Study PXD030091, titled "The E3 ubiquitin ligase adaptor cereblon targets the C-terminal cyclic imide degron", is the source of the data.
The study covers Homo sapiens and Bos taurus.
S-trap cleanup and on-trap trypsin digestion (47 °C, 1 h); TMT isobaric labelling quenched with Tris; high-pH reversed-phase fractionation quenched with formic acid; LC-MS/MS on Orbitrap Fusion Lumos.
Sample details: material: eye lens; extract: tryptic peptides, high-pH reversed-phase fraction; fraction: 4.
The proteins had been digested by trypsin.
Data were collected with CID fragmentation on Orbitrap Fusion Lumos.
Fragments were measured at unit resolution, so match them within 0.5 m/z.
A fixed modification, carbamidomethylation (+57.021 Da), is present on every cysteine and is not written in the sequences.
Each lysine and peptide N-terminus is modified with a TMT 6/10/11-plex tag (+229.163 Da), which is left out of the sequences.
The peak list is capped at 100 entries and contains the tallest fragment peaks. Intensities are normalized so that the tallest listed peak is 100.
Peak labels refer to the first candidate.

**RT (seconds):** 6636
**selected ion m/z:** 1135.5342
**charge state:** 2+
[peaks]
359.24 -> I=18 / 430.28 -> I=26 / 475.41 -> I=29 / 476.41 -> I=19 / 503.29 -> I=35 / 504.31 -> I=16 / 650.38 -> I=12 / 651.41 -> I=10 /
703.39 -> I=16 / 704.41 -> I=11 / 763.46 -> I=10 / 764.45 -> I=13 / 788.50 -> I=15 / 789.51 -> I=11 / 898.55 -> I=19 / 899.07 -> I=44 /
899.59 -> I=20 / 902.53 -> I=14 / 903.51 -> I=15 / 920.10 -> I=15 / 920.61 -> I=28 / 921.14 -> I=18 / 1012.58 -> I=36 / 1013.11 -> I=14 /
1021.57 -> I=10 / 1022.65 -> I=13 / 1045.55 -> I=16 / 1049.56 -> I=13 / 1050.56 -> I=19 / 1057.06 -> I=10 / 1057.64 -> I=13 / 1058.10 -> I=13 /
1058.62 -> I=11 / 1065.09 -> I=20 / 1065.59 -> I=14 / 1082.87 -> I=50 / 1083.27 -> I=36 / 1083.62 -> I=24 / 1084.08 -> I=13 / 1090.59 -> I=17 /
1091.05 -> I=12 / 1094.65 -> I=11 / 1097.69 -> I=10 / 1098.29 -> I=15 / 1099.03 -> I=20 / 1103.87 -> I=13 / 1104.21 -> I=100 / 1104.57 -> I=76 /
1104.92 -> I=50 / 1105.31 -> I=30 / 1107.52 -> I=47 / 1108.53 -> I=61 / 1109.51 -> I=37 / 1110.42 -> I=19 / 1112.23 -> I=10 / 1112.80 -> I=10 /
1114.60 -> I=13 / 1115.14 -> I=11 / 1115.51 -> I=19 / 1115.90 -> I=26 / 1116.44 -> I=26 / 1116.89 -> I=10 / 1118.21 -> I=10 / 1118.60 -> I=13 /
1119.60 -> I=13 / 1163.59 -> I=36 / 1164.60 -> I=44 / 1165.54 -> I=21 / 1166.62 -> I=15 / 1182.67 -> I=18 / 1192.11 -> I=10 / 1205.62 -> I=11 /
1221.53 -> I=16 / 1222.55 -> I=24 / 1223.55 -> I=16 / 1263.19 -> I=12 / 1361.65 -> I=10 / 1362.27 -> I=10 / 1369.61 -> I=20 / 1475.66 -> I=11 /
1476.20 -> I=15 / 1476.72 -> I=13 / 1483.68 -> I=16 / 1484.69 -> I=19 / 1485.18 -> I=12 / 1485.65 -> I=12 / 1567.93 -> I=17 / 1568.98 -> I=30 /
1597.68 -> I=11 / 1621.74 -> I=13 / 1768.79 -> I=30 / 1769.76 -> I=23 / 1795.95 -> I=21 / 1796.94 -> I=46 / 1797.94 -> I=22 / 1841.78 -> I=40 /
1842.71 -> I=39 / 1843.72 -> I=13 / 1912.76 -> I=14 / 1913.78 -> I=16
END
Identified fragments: [(359.24, "b1"), (430.28, "b2"), (503.29, "y4"), (650.38, "y5"), (763.46, "y6"), (788.50, "b5"), (902.53, "b6"), (921.14, "y15^2"), (1021.57, "a7"), (1049.56, "b7"), (1107.52, "y9"), (1163.59, "b8"), (1221.53, "y10")]
Hits:
1. EAPFNNFNPSCLFPACR - 90%
Modified residues: only the fixed ones
Theoretical neutral mass: 2269.0611 Da
Explained intensity: 13%
Backbone bonds with an ion: 9 of 16
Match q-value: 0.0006
Taxon: Bos taurus
Observed mass: 2269.054 Da